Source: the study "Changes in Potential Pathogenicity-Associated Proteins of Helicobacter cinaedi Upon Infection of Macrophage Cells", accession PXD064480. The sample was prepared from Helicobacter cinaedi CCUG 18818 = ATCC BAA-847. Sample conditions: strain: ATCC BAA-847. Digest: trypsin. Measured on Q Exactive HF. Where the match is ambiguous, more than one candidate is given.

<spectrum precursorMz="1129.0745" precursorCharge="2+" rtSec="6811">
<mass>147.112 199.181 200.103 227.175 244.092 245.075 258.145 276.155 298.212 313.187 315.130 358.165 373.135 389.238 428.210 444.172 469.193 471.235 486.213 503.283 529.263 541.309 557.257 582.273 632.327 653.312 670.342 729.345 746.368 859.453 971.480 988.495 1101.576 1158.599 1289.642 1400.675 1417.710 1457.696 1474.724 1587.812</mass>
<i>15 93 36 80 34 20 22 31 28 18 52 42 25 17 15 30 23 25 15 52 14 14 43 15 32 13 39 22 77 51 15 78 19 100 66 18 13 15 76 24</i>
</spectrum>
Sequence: IIAQDELGQMGIEINENIEK (99%)
Calculated mass: 2256.1308 Da; Precursor mass error: +1.6 ppm; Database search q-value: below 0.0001; Residues the ladder does not order: Q4-E6
Peaks accounted for: {"y1": 147.112, "a2": 199.181, "int AQ": 200.103, "b2": 227.175, "int QD": 244.092, "int DE": 245.075, "y2-H2O": 258.145, "y2": 276.155, "b3": 298.212, "int IAQ": 313.187, "int AQD": 315.130, "int QDE": 373.135, "y3": 389.238, "int AQDE": 444.172, "y4": 503.283, "y5": 632.327, "b6-NH3": 653.312, "b6": 670.342, "y6-NH3": 729.345, "y6": 746.368, "y7": 859.453, "y8": 988.495, "y9": 1101.576, "y10": 1158.599, "y11": 1289.642, "y12-NH3": 1400.675, "y12": 1417.710, "y13-NH3": 1457.696, "y13": 1474.724, "y14": 1587.812}